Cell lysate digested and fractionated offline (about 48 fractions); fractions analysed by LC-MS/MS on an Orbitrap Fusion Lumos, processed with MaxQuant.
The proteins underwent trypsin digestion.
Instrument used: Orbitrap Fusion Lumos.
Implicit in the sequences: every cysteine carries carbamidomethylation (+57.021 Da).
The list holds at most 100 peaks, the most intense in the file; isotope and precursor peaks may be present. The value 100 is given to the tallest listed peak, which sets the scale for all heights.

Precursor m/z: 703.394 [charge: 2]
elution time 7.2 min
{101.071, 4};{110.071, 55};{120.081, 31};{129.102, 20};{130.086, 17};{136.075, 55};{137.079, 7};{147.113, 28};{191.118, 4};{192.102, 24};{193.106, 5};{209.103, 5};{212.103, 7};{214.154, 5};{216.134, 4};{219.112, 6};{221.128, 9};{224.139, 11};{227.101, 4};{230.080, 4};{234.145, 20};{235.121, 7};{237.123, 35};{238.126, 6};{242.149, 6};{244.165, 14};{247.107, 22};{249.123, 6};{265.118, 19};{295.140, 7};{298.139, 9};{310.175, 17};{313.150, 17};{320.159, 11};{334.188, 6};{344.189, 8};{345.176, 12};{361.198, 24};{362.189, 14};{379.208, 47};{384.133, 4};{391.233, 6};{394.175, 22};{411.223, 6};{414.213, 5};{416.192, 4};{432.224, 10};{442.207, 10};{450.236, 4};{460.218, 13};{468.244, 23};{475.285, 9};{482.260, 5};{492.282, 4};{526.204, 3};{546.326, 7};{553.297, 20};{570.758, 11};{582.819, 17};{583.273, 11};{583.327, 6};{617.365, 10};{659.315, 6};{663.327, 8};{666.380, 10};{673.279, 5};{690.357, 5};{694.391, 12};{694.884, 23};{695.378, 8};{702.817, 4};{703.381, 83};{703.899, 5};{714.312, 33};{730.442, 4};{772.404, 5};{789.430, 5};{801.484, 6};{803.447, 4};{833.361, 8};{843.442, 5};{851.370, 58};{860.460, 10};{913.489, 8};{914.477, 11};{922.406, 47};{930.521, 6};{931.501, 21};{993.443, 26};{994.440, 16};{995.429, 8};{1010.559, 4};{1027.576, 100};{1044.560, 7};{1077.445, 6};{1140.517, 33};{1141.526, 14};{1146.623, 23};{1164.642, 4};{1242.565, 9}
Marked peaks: 101.071 = a1+ | 110.071 = immonium H | 129.102 = y1-H2O+ | 130.086 = y1-NH3+ | 147.113 = y1+ | 214.154 = a2+ | 216.134 = y2-H2O+ | 224.139 = b2-H2O+ | 227.101 = internal PE | 234.145 = y2+ | 235.121 = internal HP | 242.149 = b2+ | 298.139 = internal PEA | 344.189 = y3-H2O+ | 345.176 = y3-NH3+ | 361.198 = b3-H2O+ | 362.189 = b3-NH3+ | 379.208 = b3+ | 411.223 = internal PEAI | 475.285 = y4+ | 482.260 = internal PEAIA | 546.326 = y5+ | 553.297 = internal PEAIAA | 582.819 = y11++ | 583.327 = y11++ isotope | 617.365 = y6+ | 659.315 = b6-NH3+ | 694.391 = precursor-H2O++ | 694.884 = precursor-NH3++ | 730.442 = y7+ | 772.404 = b7-NH3+ | 789.430 = b7+ | 801.484 = y8+ | 843.442 = b8-NH3+ | 860.460 = b8+ | 913.489 = b9-H2O+ | 914.477 = b9-NH3+ | 930.521 = y9+ | 931.501 = b9+ | 1010.559 = y10-NH3+ | 1027.576 = y10+ | 1146.623 = y11-H2O+ | 1164.642 = y11+
Match: QLHPEAIAAIQSK (0.99)
PTMs: none
Elemental formula: C62H104N18O19
Bonds covered: 10 of 12
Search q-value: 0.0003
Neutral mass: 1404.773 Da